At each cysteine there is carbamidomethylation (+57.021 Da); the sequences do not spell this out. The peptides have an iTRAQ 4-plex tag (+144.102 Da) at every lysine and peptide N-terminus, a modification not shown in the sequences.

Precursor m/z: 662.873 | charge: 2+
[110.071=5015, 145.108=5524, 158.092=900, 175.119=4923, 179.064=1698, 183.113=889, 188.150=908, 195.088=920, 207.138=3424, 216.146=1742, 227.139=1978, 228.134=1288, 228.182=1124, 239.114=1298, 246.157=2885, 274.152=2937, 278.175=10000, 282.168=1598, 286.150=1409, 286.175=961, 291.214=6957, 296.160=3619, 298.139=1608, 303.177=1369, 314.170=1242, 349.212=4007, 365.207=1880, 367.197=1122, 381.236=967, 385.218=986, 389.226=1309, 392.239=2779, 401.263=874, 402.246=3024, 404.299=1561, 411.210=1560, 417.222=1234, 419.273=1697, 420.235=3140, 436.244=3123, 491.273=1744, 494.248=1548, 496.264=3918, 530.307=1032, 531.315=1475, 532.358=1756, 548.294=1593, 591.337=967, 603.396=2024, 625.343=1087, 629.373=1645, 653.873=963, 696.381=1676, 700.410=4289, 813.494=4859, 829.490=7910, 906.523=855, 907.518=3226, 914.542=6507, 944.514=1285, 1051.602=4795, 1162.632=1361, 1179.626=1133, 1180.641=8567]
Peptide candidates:
1. EHTLAVQVQR	almost certain
Molecular formula: C54[13C]3H97N18[15N]O17
Theoretical neutral mass: 1323.7381 Da
Explained intensity: 38%
Backbone bonds with an ion: 9 of 9
Protein: Cilia- and flagella-associated protein 45 (Cfap45, Q9D9U9)
Protein positions: 432-441
Taxon: Mus musculus
Neutral mass: 1323.731 Da
Residues the ladder does not order: none
Fragment annotation: 110.071 imm. H, 145.108 tag ion, 158.092 y1-NH3, 175.119 y1, 246.157 a1, 274.152 b1, 286.150 y2-NH3, 286.175 TLA internal, 303.177 y2, 385.218 y3-NH3, 389.226 b6-H2O++, 402.246 y3, 411.210 b2, 494.248 b3-H2O, 530.307 y4, 625.343 b4, 629.373 y5, 653.873 prec-H2O++, 696.381 b5, 700.410 y6, 813.494 y7, 914.542 y8, 1051.602 y9

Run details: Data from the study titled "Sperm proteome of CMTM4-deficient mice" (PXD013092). Biological source: Mus musculus. Digestion enzyme: trypsin. Mass spectrometer: Q Exactive.